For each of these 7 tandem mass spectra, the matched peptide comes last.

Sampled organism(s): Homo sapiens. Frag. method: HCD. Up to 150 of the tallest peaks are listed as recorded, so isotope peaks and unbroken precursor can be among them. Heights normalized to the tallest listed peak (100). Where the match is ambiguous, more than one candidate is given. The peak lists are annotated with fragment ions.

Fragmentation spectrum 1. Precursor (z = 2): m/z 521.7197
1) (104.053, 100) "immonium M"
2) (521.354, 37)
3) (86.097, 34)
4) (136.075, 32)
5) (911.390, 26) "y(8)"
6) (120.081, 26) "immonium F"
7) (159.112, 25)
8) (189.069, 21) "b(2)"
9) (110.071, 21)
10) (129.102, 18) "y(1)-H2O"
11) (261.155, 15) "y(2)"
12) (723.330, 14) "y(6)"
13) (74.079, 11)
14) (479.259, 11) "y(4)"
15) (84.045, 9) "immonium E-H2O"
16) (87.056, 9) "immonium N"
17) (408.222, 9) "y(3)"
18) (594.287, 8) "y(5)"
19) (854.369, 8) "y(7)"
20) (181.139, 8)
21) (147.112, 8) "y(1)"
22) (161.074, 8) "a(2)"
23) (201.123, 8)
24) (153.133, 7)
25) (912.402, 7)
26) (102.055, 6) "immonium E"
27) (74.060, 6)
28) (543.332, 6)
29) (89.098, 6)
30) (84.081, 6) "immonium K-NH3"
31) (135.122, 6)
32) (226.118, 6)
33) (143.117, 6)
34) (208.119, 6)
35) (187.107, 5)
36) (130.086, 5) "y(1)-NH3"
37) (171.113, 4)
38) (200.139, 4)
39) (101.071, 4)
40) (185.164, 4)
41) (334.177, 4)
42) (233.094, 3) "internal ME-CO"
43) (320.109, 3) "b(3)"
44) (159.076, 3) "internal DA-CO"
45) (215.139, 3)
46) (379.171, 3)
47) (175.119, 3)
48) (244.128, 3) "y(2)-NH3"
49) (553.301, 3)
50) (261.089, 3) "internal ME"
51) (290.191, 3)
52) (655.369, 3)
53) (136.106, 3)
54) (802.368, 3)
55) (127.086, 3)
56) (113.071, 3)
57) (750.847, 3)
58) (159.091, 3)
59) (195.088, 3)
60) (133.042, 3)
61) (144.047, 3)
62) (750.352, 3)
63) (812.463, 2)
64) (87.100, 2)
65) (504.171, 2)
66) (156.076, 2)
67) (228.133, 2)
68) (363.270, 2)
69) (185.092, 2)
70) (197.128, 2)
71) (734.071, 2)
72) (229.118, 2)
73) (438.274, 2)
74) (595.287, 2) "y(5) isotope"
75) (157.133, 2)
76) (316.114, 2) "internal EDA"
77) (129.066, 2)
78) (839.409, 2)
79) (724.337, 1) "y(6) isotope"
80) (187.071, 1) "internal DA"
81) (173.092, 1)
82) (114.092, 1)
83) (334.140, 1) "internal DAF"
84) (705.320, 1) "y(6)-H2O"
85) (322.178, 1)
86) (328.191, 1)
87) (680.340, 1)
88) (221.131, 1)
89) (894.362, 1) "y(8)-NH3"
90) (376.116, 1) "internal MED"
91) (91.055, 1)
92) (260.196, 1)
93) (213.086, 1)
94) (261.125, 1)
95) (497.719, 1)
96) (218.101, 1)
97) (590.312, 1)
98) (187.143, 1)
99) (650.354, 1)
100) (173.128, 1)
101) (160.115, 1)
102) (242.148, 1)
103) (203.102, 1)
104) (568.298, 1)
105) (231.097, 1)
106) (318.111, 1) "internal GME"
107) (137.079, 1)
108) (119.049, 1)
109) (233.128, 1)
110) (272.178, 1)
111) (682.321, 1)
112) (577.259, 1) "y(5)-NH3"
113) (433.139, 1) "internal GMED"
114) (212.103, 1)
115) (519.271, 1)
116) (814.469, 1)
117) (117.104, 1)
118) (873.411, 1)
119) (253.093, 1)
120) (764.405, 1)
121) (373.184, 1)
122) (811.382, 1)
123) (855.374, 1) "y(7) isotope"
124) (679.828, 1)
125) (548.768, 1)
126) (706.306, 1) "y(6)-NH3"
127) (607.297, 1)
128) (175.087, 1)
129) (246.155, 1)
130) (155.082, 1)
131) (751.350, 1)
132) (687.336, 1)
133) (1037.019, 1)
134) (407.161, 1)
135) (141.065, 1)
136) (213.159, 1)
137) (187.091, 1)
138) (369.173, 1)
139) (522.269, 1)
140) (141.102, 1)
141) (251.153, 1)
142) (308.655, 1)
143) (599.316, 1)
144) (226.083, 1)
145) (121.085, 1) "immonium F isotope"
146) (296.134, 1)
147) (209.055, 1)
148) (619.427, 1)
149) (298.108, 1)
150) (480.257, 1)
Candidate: MGMEDAFNK, probability 99%
Precursor error: -1.1 ppm
Backbone bonds with an ion: 8 of 8

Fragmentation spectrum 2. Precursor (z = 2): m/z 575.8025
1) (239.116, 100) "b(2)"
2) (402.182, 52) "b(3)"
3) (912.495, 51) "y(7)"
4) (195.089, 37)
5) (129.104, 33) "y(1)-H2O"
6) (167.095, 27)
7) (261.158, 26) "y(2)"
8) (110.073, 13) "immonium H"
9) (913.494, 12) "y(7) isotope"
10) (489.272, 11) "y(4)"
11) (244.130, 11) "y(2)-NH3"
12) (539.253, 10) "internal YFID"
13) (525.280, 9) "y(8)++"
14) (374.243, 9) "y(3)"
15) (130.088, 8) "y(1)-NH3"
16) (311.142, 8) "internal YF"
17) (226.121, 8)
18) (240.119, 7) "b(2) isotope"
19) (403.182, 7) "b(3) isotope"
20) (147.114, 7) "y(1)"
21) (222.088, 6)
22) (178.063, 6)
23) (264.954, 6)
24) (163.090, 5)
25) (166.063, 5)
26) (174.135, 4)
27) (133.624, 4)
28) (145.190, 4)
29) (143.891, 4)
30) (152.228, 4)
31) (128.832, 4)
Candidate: THYFIDLNK, probability 99%
Precursor error: +7.5 ppm
Backbone bonds with an ion: 7 of 8

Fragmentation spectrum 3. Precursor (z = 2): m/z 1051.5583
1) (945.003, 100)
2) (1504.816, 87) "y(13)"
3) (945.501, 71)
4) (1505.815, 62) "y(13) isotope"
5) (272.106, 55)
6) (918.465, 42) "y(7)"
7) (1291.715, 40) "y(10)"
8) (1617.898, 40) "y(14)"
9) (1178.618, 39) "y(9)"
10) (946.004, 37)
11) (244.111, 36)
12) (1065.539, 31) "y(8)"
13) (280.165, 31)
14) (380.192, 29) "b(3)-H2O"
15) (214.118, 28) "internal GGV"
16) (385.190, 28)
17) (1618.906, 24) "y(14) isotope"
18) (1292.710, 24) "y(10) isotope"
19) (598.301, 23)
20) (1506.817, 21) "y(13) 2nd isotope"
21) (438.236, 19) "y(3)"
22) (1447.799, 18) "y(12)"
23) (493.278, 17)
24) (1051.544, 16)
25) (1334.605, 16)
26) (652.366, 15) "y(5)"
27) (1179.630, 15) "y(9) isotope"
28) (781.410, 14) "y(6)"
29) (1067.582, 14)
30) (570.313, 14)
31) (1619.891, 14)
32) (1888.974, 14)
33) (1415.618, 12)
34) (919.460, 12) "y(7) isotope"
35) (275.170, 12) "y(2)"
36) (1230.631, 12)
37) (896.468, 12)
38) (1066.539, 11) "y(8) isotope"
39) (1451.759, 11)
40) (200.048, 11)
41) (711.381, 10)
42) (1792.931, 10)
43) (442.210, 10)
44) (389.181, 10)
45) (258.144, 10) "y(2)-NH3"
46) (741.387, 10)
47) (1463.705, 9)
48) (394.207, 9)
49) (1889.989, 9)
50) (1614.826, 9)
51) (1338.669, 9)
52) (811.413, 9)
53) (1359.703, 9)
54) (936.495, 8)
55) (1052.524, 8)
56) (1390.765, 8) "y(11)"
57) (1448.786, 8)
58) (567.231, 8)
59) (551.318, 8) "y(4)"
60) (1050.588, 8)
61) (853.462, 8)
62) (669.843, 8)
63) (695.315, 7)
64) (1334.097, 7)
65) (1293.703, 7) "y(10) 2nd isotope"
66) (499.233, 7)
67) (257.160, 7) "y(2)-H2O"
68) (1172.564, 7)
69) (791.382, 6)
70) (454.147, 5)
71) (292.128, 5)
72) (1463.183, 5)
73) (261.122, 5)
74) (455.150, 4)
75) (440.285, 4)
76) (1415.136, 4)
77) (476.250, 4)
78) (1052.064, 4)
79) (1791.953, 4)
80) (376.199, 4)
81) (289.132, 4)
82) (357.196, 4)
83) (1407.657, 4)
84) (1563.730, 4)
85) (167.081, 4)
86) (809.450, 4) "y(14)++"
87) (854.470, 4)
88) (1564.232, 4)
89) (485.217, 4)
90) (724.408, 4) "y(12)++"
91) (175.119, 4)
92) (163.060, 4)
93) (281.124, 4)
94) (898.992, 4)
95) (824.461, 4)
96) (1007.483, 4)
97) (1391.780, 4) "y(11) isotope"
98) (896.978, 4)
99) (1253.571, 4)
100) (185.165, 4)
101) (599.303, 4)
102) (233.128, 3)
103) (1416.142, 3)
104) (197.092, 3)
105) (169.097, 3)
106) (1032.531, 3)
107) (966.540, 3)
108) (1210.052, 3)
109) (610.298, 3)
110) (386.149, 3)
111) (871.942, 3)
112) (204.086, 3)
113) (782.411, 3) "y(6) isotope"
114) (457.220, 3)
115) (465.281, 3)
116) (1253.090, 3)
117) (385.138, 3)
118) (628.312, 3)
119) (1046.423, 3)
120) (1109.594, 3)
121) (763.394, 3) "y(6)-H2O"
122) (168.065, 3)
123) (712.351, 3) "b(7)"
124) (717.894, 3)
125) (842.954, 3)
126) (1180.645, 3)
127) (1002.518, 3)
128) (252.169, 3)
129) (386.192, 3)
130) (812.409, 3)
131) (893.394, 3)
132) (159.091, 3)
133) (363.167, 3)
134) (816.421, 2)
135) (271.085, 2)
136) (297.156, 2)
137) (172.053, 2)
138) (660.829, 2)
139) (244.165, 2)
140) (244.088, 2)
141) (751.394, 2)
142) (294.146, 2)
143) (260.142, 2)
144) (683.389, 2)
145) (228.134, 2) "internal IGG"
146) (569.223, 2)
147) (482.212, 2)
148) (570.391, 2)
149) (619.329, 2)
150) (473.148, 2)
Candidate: [+42.0106]-INQSIGGVILFHETLYQK, probability 90%
Precursor error: -8.9 ppm
Backbone bonds with an ion: 13 of 17

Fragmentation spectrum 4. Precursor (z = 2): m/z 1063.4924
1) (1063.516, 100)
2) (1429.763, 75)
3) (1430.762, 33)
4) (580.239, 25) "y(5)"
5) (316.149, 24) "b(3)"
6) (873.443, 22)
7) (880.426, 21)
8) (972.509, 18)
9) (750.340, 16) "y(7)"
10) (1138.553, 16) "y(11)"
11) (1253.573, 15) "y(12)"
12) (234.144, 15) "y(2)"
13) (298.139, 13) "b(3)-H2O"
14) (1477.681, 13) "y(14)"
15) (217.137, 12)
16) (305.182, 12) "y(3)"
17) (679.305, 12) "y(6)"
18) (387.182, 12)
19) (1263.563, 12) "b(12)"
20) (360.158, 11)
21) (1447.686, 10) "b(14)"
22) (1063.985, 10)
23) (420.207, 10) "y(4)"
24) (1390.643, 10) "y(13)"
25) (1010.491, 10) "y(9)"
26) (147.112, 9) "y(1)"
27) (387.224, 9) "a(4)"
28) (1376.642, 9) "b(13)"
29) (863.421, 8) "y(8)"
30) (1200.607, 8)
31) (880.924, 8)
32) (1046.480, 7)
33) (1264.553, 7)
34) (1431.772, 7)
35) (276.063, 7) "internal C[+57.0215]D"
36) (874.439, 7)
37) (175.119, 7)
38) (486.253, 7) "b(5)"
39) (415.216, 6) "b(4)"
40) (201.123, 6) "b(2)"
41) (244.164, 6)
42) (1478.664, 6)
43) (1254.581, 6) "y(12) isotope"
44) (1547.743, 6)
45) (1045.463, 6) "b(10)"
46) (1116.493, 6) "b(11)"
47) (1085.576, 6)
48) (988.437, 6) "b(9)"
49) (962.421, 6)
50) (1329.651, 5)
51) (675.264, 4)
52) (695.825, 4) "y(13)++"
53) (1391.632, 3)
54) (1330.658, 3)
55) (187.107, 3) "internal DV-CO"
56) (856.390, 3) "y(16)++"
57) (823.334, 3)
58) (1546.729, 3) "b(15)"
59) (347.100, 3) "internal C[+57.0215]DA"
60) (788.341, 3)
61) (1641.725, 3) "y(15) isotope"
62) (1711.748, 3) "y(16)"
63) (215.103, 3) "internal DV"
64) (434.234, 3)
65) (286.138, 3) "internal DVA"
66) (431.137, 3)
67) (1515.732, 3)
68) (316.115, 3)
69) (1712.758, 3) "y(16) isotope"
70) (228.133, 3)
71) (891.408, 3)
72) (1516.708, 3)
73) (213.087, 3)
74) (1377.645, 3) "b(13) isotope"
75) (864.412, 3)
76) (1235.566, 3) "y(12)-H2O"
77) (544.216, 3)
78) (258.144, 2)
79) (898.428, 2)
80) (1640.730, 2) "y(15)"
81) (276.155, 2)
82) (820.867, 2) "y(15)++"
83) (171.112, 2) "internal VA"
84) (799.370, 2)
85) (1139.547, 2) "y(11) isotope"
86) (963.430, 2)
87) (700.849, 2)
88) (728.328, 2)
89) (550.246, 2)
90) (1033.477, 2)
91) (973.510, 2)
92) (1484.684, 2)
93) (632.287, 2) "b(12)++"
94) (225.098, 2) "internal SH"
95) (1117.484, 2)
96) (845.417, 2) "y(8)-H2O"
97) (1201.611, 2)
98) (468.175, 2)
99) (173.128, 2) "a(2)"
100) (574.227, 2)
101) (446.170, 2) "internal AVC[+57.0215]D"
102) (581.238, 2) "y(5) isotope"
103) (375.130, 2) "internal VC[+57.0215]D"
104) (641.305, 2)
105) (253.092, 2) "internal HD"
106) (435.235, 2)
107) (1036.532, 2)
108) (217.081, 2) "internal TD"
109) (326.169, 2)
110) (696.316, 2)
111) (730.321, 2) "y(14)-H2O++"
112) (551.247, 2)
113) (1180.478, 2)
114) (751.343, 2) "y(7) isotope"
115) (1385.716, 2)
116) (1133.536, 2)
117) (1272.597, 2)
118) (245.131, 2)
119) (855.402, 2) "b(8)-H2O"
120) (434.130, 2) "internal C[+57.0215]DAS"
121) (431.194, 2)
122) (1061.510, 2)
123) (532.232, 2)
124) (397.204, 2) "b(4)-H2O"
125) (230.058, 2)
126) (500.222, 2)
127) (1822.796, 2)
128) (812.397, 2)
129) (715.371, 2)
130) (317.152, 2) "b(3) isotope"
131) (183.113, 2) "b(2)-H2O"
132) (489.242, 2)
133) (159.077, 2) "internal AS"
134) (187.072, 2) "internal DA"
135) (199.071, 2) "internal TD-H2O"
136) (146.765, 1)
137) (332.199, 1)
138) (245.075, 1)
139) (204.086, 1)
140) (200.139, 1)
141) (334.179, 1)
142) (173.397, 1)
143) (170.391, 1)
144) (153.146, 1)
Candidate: VTDVAYSHDGAFLAVC[+57.0215]DASK, probability 99%
Precursor error: -3.9 ppm
Backbone bonds with an ion: 18 of 19

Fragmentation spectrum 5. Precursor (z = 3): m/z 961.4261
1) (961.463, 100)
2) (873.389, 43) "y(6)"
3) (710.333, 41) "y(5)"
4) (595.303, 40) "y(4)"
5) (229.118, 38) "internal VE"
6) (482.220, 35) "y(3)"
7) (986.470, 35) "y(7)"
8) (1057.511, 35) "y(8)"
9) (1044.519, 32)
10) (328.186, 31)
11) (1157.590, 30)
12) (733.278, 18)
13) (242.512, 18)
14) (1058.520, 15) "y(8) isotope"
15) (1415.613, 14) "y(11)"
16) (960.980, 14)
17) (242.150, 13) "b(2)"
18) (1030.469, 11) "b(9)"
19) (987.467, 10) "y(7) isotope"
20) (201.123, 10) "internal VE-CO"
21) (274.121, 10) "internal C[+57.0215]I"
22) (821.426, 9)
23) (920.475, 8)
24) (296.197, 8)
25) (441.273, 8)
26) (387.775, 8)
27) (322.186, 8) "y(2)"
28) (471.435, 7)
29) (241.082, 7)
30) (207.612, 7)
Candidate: QLVENTDETYC[+57.0215]IDNEALYDIC[+57.0215]FR as its M+1 isotope, probability 90%
Backbone bonds with an ion: 10 of 22

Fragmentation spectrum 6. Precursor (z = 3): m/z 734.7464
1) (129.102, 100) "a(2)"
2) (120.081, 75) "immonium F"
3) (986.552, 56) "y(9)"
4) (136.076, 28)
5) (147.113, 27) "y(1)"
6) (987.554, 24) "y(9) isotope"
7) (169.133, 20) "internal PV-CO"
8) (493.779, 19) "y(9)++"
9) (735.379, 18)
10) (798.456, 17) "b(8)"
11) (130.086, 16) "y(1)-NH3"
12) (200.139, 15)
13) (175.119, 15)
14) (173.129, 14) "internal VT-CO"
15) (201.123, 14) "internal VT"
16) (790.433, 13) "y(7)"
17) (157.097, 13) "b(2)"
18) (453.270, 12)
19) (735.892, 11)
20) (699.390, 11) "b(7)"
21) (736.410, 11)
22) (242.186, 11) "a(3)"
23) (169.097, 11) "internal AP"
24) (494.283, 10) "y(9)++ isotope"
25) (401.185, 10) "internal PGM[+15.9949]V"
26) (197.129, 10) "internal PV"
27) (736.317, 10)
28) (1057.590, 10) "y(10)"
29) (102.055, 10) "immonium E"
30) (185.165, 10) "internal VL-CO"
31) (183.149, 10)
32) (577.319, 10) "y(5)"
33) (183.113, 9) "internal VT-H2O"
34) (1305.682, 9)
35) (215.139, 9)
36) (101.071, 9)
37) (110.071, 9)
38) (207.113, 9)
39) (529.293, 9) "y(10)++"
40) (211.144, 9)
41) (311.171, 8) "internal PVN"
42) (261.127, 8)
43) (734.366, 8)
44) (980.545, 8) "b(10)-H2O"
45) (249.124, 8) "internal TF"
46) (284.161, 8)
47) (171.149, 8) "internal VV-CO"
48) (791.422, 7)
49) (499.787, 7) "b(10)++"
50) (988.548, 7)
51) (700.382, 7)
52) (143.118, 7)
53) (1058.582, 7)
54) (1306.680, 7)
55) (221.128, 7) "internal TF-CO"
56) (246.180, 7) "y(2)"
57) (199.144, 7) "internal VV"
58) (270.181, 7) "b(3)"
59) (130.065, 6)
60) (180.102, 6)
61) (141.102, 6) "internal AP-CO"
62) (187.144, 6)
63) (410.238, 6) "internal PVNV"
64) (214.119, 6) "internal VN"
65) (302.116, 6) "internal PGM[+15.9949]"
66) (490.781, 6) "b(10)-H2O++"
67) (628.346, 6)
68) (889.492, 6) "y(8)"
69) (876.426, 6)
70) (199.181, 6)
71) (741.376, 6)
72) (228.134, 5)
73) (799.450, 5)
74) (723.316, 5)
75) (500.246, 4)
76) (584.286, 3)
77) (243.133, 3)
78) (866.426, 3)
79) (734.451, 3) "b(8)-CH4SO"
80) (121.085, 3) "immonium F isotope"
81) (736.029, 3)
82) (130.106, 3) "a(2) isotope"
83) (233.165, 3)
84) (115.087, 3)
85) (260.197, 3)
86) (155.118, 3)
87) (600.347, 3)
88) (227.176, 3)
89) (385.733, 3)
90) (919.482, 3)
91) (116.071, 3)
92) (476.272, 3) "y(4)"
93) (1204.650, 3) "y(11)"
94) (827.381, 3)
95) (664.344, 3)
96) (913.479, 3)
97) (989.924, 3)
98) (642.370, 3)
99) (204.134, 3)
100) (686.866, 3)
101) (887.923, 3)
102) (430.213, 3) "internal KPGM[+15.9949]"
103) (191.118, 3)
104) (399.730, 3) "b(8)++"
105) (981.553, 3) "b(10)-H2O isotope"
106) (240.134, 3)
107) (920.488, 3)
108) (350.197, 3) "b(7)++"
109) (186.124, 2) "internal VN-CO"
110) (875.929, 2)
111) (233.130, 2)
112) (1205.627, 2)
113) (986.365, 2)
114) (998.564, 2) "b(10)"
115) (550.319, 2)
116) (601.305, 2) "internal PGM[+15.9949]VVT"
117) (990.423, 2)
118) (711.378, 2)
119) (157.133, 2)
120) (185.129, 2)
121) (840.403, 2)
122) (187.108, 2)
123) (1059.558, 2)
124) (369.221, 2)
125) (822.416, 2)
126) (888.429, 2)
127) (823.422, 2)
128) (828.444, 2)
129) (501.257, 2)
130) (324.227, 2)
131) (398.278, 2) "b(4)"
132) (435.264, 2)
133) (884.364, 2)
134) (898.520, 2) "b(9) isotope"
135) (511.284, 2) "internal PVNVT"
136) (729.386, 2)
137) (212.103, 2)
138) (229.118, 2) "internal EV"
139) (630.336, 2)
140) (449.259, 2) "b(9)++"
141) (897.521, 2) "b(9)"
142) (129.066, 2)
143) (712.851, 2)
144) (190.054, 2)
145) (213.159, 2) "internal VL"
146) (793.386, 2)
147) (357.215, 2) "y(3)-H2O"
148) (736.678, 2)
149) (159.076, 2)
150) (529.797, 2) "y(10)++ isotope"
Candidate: GVLKPGM[+15.9949]VVTFAPVNVTTEVK, probability 99%
Precursor error: +2.0 ppm
Backbone bonds with an ion: 15 of 20

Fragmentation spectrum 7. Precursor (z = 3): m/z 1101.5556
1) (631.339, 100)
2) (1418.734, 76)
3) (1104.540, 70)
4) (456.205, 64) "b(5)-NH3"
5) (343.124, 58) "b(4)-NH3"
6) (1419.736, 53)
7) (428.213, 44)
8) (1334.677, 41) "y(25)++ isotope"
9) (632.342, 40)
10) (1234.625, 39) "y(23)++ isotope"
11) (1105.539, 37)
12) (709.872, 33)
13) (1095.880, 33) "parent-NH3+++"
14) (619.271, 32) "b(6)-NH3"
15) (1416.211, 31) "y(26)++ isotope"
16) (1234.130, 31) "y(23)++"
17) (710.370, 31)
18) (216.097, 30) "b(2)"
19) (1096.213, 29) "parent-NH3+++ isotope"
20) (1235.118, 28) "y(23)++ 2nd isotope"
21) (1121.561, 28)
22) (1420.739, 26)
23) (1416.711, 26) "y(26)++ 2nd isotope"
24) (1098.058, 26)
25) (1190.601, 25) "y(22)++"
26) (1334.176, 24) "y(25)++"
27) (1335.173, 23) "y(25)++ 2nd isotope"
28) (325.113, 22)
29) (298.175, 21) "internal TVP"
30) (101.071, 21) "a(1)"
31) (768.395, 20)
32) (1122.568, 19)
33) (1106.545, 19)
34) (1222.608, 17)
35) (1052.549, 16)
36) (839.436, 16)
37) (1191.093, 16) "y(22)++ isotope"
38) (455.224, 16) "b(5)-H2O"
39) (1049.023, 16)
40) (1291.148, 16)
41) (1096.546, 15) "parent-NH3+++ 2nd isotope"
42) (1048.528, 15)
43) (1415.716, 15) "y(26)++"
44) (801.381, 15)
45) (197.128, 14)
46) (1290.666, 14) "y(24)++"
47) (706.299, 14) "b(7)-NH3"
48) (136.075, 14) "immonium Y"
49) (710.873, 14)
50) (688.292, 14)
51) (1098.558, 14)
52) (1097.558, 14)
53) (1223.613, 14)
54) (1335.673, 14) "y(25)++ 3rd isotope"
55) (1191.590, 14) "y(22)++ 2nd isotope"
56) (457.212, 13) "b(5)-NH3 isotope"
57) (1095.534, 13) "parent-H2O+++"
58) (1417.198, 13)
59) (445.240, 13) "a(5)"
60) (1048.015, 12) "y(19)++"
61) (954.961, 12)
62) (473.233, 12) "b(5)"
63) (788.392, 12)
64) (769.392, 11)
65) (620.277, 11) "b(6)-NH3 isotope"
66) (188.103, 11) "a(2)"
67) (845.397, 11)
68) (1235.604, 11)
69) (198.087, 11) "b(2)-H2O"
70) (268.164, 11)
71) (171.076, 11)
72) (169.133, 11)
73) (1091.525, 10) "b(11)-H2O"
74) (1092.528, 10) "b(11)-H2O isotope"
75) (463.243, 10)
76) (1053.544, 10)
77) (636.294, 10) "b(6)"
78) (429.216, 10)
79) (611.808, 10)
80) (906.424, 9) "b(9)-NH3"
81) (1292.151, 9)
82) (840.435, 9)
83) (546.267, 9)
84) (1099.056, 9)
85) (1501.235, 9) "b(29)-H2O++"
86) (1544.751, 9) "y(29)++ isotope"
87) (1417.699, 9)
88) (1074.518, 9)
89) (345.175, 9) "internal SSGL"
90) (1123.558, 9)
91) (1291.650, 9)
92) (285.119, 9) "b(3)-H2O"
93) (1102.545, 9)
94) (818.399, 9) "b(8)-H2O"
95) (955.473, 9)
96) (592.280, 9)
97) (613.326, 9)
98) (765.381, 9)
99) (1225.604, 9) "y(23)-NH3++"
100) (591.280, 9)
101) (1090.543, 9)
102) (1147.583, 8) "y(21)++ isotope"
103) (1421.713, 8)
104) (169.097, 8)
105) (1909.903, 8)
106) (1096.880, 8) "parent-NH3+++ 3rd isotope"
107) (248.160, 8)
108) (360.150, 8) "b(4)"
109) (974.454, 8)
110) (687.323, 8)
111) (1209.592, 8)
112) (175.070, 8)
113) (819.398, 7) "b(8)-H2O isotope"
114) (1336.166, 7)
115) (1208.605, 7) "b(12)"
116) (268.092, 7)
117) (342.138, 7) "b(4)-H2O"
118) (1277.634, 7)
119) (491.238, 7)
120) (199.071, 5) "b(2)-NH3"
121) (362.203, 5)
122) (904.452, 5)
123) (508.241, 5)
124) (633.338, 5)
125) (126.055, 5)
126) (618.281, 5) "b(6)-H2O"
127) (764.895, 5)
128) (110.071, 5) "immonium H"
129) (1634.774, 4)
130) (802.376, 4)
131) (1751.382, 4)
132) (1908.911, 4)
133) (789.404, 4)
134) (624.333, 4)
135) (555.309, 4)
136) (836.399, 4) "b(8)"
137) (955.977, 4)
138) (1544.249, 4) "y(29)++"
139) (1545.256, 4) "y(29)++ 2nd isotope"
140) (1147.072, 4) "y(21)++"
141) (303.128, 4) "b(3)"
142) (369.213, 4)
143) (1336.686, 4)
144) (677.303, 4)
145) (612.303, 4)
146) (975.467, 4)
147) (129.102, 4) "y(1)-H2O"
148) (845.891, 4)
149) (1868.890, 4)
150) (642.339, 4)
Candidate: QSSGLYSLSSVVTVPSSSLGTKTYTC[+57.0215]NVDHK, probability 90%
Precursor error: +9.5 ppm
Backbone bonds with an ion: 10 of 30